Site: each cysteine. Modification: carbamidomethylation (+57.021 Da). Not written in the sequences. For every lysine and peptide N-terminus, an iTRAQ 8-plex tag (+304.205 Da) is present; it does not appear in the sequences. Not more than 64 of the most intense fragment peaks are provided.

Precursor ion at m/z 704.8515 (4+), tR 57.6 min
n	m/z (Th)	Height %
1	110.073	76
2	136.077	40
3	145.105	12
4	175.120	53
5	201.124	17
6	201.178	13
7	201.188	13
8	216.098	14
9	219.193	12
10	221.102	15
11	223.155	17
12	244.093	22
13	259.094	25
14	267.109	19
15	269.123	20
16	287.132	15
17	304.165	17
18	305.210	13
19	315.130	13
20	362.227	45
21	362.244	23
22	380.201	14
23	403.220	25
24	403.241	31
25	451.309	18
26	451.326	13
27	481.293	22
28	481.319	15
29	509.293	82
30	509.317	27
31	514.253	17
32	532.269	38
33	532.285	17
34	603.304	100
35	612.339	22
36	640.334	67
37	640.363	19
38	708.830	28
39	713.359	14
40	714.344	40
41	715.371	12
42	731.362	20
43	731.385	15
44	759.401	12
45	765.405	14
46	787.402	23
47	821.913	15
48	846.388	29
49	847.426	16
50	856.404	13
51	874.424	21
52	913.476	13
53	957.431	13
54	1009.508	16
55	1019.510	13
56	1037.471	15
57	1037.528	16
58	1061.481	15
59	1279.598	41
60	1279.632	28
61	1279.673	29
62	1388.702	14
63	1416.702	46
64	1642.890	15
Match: GFMFSYLEHILLSQDQAEVER
Posterior probability: 0.99
Modifications: only the fixed ones
Formula: C120[13C]7H194N31[15N]O38S
Precursor mass error: -13.8 ppm
Matched intensity: 63%
Observed mass: 2815.377 Da
Assignments:
  175.120 y(1)
  304.165 y(2)
  403.220 y(3)
  532.269 y(4)
  603.304 y(5)
  731.362 y(6)
  846.388 y(7)
  1061.481 y(9)
  362.227 b(1)
  509.293 b(2)
  640.334 b(3)
  787.402 b(4)
  874.424 b(5)
  1279.632 b(8)
  1416.702 b(9)
  765.405 b(10)^2
  1642.890 b(11)
  287.132 y(2)-17
  514.253 y(4)-18
  713.359 y(6)-18
  714.344 y(6)-17
  957.431 y(8)-17
  1019.510 b(6)-18
  612.339 a(3)
  201.124 internal LS
  216.098 internal SQ
  244.093 internal QD
  267.109 internal EH
  315.130 internal DQA
  110.073 imm. H
  136.077 imm. Y
  305.210 whole tag

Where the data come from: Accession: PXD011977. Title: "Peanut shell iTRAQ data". The analysed material came from Arachis hypogaea. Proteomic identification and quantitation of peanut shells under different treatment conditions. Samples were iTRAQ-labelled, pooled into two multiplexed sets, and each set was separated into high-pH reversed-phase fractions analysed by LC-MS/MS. The sample: run type: fraction series; material: shell; extract: high-pH reversed-phase peptide fraction; itraq channels: mixed treatment conditions. Digestion enzyme: trypsin. Instrument | TripleTOF 5600.